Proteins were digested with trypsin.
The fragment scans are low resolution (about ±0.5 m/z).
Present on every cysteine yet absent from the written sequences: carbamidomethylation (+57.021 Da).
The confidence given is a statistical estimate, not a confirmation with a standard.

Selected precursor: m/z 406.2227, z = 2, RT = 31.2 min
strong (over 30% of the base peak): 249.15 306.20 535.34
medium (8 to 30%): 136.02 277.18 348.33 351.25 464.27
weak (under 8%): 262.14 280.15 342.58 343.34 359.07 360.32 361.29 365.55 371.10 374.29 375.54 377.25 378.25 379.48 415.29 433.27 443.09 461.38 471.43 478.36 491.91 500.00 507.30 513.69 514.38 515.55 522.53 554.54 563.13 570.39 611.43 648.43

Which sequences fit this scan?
{"YLALGM[Oxidation]K": "good", "YIALGM[Oxidation]K": "speculative"}
These differ only by I and L, which have the same mass.

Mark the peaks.
y3 = 351.25; y4 = 464.27; y5 = 535.34; y6 = 648.43; b2 = 277.18; b3 = 348.33; b4 = 461.38; a2 = 249.15